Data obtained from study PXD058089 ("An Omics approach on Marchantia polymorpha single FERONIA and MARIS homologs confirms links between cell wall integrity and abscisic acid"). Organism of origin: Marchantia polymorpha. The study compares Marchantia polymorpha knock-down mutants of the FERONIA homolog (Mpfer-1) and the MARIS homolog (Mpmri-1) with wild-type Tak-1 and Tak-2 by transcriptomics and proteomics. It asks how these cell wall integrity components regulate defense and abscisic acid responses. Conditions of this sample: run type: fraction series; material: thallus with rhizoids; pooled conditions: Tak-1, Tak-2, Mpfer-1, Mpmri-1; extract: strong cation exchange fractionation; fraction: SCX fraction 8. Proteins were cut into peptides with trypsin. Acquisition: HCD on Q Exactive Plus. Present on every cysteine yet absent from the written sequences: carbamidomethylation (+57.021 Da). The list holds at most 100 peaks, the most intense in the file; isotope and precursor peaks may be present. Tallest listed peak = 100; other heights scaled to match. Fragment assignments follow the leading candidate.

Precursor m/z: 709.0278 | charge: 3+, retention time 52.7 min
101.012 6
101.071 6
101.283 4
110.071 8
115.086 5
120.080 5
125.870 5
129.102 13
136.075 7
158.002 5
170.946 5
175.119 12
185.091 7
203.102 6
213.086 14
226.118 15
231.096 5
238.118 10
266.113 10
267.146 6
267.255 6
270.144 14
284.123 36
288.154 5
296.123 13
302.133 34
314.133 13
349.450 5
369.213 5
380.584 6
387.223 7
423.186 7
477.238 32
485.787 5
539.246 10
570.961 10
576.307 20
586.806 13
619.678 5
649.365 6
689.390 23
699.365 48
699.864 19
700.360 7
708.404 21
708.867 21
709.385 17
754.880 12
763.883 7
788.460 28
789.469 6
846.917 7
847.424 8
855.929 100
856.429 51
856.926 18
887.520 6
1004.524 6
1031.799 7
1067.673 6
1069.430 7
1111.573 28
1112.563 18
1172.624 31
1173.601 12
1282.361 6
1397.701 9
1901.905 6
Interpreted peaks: 1004.52 y10, 1172.62 y12 +PA, 586.81 y12++, 1397.70 y14 +PQ, 699.37 y14++, 763.88 y15++ +E, 855.93 y17++ +PS, 231.10 b2 +ET, 302.13 b3 +A, 129.10 y1-H2O, 754.88 y15-H2O++, 846.92 y17-H2O++, 213.09 b2-H2O, 284.12 b3-H2O, 203.10 a2, 185.09 int(PS), 226.12 int(PQ), 296.12 int(PSE-H2O), 314.13 int(PSE), 369.21 int(ALPS), 539.25 int(PSEPQ), 101.07 imm. Q, 120.08 imm. F, 699.86 y14++ isotope, 700.36 y14++ 2nd isotope, 847.42 y17-H2O++ isotope, 856.43 y17++ isotope, 856.93 y17++ 2nd isotope
Shortlist:
1) ETALPSEPQPAGQAGSRPGFK (0.90)
PTMs: none
Chemical formula: C92H145N27O31
Mass error: +0.7 ppm
Share of listed intensity explained: 55%
Bond coverage: 7 of 20
Precursor neutral mass: 2124.062 Da